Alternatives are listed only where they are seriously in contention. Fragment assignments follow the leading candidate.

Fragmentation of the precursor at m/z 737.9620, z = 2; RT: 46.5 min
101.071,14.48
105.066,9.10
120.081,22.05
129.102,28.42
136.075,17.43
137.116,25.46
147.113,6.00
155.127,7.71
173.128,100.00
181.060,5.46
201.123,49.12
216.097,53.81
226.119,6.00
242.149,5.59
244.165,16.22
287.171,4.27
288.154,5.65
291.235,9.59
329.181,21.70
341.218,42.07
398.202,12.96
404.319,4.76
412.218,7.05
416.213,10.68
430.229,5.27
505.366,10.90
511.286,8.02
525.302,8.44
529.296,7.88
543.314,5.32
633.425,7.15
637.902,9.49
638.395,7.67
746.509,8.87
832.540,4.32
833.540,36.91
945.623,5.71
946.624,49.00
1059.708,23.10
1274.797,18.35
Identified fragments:
ion	m/z
y1 +K[+8.0142]	155.127
y2 +K[+8.0142]	291.235
y3 +L	404.319
y4 +T	505.366
y5 +Q	633.425
y6 +L	746.509
y7 +S	833.540
y8 +I	946.624
y9 +I	1059.708
y11 +SQ	1274.797
y11^2	637.902
b2 +TV	201.123
b3 +S	288.154
b4 +Q	416.213
b5 +I	529.296
y1-H2O	137.116
b4-H2O	398.202
b5-H2O	511.286
a2	173.128
SQ internal	216.097
QI internal	242.149
SQI internal	329.181
SLQT internal	430.229
immonium Q	101.071
Leading candidate: TVSQIISLQTLK[+8.0142]K[+8.0142]
P(correct): 99%
Competing matches: none
Mods: a heavy SILAC label on K12 and a heavy SILAC label on K13; Formula: C53[13C]12H119N13[15N]4O20; Theoretical neutral mass: 1473.9101 Da; Matched intensity: 72%; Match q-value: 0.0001; From protein: Ribosomal L1 domain-containing protein 1 (RSL1D1, O76021); Location: 125-137; Neutral mass: 1473.909 Da; Stretches of unproven order: T1-V2

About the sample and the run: The sample comes from Homo sapiens. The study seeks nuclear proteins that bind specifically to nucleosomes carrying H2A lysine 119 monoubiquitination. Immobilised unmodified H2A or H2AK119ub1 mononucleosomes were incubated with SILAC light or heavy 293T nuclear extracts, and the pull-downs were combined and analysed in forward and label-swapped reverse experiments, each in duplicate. Sample details: strain: HEK293T; material: nuclear extract pull-down; extract: mononucleosome pull-down, in-gel digest; bait: H2AK119ub1 mononucleosome and unmodified H2A mononucleosome mixed. Digestion was done with trypsin. How were the spectra acquired? On Q Exactive, using HCD.